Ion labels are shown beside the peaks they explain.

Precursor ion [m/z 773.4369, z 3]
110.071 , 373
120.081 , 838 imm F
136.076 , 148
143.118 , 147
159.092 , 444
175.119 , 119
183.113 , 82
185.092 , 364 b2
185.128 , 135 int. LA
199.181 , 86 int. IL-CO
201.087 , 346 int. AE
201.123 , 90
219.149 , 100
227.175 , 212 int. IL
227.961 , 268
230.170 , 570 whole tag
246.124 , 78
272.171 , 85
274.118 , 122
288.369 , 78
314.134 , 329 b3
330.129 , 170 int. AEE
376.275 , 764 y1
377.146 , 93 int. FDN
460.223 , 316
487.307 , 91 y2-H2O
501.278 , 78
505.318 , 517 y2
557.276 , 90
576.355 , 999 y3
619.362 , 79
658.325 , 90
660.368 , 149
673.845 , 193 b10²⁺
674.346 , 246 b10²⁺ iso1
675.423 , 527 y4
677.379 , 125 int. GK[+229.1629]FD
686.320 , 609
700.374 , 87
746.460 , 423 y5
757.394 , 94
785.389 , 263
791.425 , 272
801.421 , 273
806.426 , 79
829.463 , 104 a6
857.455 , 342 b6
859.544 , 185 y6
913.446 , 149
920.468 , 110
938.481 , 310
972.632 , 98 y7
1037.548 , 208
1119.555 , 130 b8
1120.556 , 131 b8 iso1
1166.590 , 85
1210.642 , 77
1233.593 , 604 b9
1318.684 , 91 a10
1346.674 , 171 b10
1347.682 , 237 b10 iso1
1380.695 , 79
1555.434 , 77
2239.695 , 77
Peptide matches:
1. [+42.0106]-AAEEGK[+229.1629]FDNILLAVAEK[+229.1629] (99%)
Explained intensity: 61%
Backbone bonds with an ion: 12 of 16
Observed mass: 2317.289 Da

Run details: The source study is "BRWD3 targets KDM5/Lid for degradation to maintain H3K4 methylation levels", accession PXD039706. Biological source: Drosophila melanogaster. Experimental condition: material: embryos; time: 18-24 h after egg laying; extract: anti-HA immunoprecipitation; mixed conditions: BRWD3-HA IP and Oregon-R control IP, 3 replicates each. Peptides were produced with trypsin as the protease. Acquisition details: instrument Orbitrap Fusion, fragmentation HCD.